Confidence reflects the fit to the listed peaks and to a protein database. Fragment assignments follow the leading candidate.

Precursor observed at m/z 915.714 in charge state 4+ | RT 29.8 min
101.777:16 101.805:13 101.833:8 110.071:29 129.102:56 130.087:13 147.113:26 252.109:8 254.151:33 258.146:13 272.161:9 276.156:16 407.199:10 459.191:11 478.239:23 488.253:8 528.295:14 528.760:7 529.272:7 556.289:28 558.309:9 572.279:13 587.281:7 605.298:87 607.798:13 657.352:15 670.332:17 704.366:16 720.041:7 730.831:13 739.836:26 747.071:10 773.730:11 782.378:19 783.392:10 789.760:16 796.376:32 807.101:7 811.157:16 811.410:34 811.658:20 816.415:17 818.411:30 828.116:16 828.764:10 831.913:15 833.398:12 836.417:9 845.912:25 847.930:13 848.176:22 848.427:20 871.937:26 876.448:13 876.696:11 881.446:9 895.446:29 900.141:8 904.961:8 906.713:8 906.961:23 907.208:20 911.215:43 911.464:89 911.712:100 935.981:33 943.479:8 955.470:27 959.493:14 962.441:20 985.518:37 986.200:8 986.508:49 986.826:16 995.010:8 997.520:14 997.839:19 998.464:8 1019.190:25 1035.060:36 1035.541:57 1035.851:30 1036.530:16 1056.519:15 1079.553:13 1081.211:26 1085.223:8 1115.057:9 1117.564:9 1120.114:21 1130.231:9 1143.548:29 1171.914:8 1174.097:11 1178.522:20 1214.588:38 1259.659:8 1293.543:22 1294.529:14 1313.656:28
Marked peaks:
m/z 110.071: Imm-H
m/z 129.102: y1-H2O
m/z 130.087: y1-NH3
m/z 147.113: y1
m/z 252.109: int HN
m/z 254.151: b3-H2O
m/z 258.146: y2-H2O
m/z 272.161: b3
m/z 276.156: y2
m/z 407.199: y3
m/z 459.191: int PTME
m/z 478.239: y8++
m/z 528.295: a5
m/z 528.760: y9++
m/z 556.289: b5
m/z 572.279: y10++
m/z 605.298: y5
m/z 607.798: y11++
m/z 657.352: y18+++
m/z 670.332: b6
m/z 704.366: y6
m/z 730.831: b13-H2O++
m/z 739.836: b13++
m/z 747.071: y21+++
m/z 796.376: b14++
m/z 818.411: y7
m/z 828.116: y23+++
m/z 833.398: b7
m/z 836.417: y15++
m/z 845.912: b15++
m/z 847.930: y30++++
m/z 848.176: y30++++ 13C
m/z 848.427: y30++++ 13C2
m/z 871.937: y16++
m/z 895.446: b16++
m/z 900.141: y25+++
m/z 911.215: p-H2O++++
m/z 911.464: p-NH3++++
m/z 911.712: p-NH3++++ 13C
m/z 935.981: y17++
m/z 955.470: y8
m/z 959.493: b17++
m/z 962.441: b8
m/z 985.518: y18++
m/z 986.508: b18-NH3++
m/z 995.010: b18++
m/z 1019.190: b28+++
m/z 1035.060: y19++
m/z 1056.519: y9
m/z 1081.211: y29+++
m/z 1085.223: b30+++
m/z 1117.564: b20++
m/z 1120.114: y21++
m/z 1130.231: y30+++
m/z 1143.548: y10
m/z 1171.914: b32+++
m/z 1174.097: b21++
m/z 1178.522: b10
m/z 1214.588: y11
m/z 1293.543: b11
m/z 1313.656: y12
Best hit: GTLFHNYETDDKGIVVKANMIVASTHNVPTMEK
Certainty: 0.99
Close rivals: -
PTMs: none; Elemental formula: C160H255N43O51S2; Explained intensity: 73%; From protein: F420-non-reducing hydrogenase subunit alpha (vhuA, Q6LWL5); Position in protein: 375-407; Taxon: Methanococcus maripaludis

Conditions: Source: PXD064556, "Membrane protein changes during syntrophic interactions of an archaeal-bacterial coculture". Organisms in this study: Nitratidesulfovibrio vulgaris str. Hildenborough and Methanococcus maripaludis S2. Sample conditions: treatment: monoculture; material: whole cells; medium: CCMA medium, anaerobic, 37 °C; time: stationary phase. Digestion protease: trypsin. Instrument and fragmentation method: Orbitrap Exploris 480, HCD.